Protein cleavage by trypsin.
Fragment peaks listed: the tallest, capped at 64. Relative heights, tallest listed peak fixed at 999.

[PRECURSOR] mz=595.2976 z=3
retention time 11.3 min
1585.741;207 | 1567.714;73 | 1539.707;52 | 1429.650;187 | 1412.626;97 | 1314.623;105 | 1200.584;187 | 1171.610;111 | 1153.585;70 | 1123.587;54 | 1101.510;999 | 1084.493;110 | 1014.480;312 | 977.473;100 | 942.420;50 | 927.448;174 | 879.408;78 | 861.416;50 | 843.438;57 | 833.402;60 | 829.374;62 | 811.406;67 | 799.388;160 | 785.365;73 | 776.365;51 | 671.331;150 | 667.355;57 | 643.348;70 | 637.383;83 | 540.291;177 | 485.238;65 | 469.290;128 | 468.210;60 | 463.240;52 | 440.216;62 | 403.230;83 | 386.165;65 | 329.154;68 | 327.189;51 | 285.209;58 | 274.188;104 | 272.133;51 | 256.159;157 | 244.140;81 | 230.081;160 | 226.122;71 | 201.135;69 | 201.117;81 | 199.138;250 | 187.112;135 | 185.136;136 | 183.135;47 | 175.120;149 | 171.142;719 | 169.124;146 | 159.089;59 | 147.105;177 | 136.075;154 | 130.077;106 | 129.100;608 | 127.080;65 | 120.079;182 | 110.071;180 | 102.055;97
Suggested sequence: VVGVDNVSSQQMHEVR
Reliability: high, 99%
Could also be: nothing close
Formula: C73H122N24O26S; Share of listed intensity explained: 40%; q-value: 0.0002; Cleavage: one end was not made by the enzyme; Residues whose order the peaks leave open: G3-V4
Fragment ions:
m/z 102.055: E immonium
m/z 110.071: H immonium
m/z 175.120: y(1)
m/z 274.188: y(2)
m/z 386.165: int GVDN
m/z 403.230: y(3)
m/z 540.291: y(4)
m/z 671.331: y(5)
m/z 799.388: y(6)
m/z 927.448: y(7)
m/z 1014.480: y(8)
m/z 1084.493: y(9)-NH3
m/z 1101.510: y(9)
m/z 1200.584: y(10)
m/z 1314.623: y(11)
m/z 1412.626: y(12)-NH3
m/z 1429.650: y(12)
m/z 1585.741: y(14)